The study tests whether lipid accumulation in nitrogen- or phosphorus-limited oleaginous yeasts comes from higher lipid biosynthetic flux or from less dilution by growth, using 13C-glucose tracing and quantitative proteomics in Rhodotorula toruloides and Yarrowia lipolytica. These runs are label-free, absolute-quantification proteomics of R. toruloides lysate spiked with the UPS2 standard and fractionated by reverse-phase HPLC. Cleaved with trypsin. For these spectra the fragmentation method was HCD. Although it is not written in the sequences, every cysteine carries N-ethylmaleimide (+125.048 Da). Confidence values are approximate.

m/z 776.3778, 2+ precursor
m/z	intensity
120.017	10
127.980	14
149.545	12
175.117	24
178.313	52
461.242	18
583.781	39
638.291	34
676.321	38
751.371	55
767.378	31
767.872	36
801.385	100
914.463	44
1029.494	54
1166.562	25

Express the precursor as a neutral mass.
1550.741 Da [(m/z − 1.00728) × 2].

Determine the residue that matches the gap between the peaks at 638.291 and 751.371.
The interval measures 113.080 and matches leucine or isoleucine (L/I), residue mass 113.084.

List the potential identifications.
SLGQHDLPQDQASR [secure]

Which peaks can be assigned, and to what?
y7 801.39; b7 751.37; y9 1029.49; y8 914.46; y10 2+ 583.78; y12 2+ 676.32; prec-NH3 2+ 767.87; b6 638.29; prec-H2O 2+ 767.38; y10 1166.56; y1 175.12; y4 461.24

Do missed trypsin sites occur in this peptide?
No missed sites.